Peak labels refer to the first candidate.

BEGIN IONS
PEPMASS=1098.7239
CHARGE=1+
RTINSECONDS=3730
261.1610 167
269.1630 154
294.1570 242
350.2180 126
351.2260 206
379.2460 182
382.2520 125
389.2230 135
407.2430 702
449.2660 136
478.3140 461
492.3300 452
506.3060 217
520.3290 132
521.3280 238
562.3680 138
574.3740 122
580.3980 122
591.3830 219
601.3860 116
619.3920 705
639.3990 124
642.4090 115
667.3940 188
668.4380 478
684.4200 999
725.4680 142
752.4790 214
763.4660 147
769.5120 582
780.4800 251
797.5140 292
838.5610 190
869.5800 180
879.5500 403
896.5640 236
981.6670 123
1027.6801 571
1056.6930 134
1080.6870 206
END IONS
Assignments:
668.44,y6
725.47,y7
838.56,y8
261.16,b2
684.42,b6
797.51,b7
896.56,b8
667.39,b6-NH3
780.48,b7-NH3
879.55,b8-NH3
769.51,a7
1080.69,p-H2O
Putative IDs:
  FLLGPRLVLA - almost certain
Molecular formula: C54H91N13O11; Precursor mass error: +18.7 ppm; Share of listed intensity explained: 39%; Bond coverage: 6 of 9; Protein's organism: Homo sapiens; Order not shown by the fragments: F1-L2, P5-R6, L9-A10

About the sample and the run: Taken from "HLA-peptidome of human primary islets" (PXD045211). The specimen is from Homo sapiens. Conditions of this sample: material: pancreatic islets; clinical group: non-diabetic donor; treatment: none (untreated); extract: HLA class I-bound peptides (W6/32 immunoprecipitation). The workflow contained no protease digestion step. Analysis was carried out on timsTOF SCP.